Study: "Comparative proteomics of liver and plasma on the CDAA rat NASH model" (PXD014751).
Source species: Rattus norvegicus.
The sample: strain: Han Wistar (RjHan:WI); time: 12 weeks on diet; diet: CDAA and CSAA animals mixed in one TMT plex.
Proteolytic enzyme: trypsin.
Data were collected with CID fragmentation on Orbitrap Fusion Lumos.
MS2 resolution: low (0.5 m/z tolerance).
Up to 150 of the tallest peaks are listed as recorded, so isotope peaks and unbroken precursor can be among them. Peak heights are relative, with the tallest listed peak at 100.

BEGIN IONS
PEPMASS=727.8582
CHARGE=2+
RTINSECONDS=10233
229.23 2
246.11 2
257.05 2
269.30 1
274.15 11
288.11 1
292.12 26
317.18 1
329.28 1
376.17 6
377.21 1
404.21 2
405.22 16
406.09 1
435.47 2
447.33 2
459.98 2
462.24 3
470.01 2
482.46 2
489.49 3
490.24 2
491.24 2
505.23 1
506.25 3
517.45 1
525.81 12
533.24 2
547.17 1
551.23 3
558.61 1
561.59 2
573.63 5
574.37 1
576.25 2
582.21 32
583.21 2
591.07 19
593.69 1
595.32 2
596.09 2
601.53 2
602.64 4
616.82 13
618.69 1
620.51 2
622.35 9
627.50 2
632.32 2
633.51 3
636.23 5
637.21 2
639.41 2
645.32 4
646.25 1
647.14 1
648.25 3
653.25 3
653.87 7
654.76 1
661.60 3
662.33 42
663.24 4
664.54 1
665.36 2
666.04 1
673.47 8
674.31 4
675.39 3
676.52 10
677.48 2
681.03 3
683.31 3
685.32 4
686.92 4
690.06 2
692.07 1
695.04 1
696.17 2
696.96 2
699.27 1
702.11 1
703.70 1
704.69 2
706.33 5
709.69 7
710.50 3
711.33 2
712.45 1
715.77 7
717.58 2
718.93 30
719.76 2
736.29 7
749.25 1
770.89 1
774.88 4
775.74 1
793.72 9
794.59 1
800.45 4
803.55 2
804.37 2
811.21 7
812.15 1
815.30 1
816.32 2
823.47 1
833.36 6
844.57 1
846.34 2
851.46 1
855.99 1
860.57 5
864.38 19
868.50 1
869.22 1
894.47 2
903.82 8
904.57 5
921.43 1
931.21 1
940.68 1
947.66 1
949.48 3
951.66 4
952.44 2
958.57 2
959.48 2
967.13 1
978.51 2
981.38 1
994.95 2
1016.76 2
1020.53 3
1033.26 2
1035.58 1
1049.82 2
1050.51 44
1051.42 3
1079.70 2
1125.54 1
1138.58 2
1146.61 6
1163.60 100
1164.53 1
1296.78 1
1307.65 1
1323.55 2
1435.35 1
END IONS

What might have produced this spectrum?
1. [TMT6plex]-SSFANQGEIC[Carbamidomethyl]L: 0.99

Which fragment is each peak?
y2-18 = 274.15, y2 = 292.12, a2 = 376.17, b2 = 404.21, y3 = 405.22, y3 isotope = 406.09, b3 = 551.23, y5 = 591.07, b4 = 622.35, prec-18^2 = 718.93, b5 = 736.29, y7 = 833.36, b6 = 864.38, b8 = 1050.51, y10 = 1138.58, b9-17 = 1146.61, b9 = 1163.60, b9 isotope = 1164.53

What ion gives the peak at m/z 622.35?
The ion at m/z 622.35 is b4, corresponding to the first 4 residues (SSFA), charge 1+.

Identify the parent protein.
2-aminomuconic semialdehyde dehydrogenase (Aldh8a1, D3ZXY4), residues 278 to 288; number of other genes with the same peptide: 1.

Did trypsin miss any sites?
There are none.

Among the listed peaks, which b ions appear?
b2, b3, b4, b5, b6, b8 and b9.